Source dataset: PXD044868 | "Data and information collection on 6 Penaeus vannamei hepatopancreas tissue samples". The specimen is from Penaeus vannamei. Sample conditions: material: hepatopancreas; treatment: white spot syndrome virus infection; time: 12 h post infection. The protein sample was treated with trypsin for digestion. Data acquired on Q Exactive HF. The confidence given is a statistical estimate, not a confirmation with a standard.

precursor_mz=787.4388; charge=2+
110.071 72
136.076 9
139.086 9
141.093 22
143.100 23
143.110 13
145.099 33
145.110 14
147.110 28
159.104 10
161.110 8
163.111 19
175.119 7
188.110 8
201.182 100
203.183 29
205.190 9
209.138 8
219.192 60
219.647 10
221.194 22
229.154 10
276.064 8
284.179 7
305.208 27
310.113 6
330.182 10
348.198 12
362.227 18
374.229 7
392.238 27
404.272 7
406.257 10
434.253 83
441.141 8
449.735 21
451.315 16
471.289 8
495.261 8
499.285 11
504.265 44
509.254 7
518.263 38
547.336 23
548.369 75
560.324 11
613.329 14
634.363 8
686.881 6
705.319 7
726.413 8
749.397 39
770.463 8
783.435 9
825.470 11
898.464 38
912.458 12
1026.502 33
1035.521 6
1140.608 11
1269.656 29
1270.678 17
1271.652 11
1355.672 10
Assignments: y1+ (451.315) | y2+ (548.369) | y4+ (825.470) | y7+ (1140.608) | b1+ (434.253) | b2+ (547.336) | b3+ (634.363) | b4+ (749.397) | b5+ (912.458) | b6+ (1026.502) | a1+ (406.257) | immonium Y (136.076) | cleaved tag (305.208)
What it could be:
1) [iTRAQ8plex]-EISDYNPK[iTRAQ8plex] | 0.99
Modifications: an iTRAQ 8-plex tag on the N-terminus and an iTRAQ 8-plex tag on K8
Monoisotopic mass: 1572.8609 Da
Precursor mass error: +1.4 ppm
Matched intensity: 28%
Protein match: Protein kinase C and casein kinase substrate in neurons protein 2 (C7M84_007727, A0A3R7M5X2)
Protein positions: 213-220
Taxon: Penaeus vannamei